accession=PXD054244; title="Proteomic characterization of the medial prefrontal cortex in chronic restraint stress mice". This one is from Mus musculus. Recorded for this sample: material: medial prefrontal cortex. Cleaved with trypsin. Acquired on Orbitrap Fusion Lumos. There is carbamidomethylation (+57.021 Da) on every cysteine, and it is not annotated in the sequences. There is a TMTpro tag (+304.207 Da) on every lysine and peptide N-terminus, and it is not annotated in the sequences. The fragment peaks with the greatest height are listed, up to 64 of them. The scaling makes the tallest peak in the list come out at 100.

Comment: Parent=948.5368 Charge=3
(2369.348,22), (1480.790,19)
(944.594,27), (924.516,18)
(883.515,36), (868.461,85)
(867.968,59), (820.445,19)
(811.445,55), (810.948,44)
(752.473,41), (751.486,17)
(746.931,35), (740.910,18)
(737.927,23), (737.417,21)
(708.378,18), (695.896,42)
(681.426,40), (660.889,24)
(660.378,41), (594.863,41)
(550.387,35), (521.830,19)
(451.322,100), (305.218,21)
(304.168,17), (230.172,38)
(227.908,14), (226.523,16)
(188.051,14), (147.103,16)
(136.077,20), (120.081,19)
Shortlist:
  IRQELPFMATENIIMAMVK [confident]
Elemental formula: C115[13C]14H217N27[15N]4O33S3
Monoisotopic mass: 2842.5768 Da
Mass error: +4.1 ppm
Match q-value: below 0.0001
Source protein: Adenylosuccinate lyase (Adsl, P54822)
Taxon: Mus musculus
Observed mass: 2842.589 Da
Peak assignments: 120.081 is immonium F; 305.218 is tag ion; 451.322 is y1; 550.387 is y2; 594.863 is b7(2+); 660.378 is b8(2+); 681.426 is y3; 695.896 is b9(2+); 737.417 is b10-H2O(2+); 752.473 is y4; 810.948 is b11(2+); 811.445 is b11(2+)+i; 867.968 is b12(2+); 883.515 is y5; 924.516 is b13(2+); 944.594 is b5